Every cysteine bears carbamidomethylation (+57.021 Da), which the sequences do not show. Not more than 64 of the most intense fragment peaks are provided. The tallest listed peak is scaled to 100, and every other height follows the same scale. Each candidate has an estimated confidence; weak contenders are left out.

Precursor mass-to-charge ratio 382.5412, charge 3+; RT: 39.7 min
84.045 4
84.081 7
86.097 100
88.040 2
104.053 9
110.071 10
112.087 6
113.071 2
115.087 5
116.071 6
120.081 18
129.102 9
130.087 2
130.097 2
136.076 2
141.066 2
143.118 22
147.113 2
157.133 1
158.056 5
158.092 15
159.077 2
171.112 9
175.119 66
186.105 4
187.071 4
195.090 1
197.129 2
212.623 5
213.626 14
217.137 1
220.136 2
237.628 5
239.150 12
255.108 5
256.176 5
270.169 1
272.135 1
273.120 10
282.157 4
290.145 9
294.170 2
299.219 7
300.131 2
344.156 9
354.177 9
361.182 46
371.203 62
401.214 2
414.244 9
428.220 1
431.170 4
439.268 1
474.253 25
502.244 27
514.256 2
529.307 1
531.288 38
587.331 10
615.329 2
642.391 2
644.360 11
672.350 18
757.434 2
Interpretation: VRDMLGLADR - confident
Modified residues: none; Formula: C47H84N16O15S; Matched intensity: 75%; Bond coverage: 8 of 9; Measured neutral mass: 1144.602 Da; Order taken from the database: V1-R2
Ion assignments:
  86.10 L/I immonium
  88.04 D immonium
  104.05 M immonium
  112.09 R-NH3 immonium
  120.08 b2-NH3^2+
  143.12 int(LG-CO)
  158.09 y1-NH3
  159.08 int(AD-CO)
  171.11 int(LG)
  175.12 y1
  186.11 b3^2+
  187.07 int(AD)
  239.15 b2-NH3
  256.18 b2
  272.14 y2-H2O
  273.12 y2-NH3
  290.15 y2
  344.16 y3-NH3
  354.18 b3-NH3
  361.18 y3
  371.20 b3
  502.24 b4
  514.26 y5-NH3
  531.29 y5
  587.33 a5
  615.33 b5
  672.35 b6

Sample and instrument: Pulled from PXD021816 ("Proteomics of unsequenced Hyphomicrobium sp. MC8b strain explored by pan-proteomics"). This one is from Hyphomicrobium sp. MC8b. Recorded for this sample: strain: MC8b; material: cells; medium: mineral minimal medium; time: exponential phase; genome: PRJEB40967. Peptides were produced with trypsin as the protease. Data were collected on Q Exactive HF.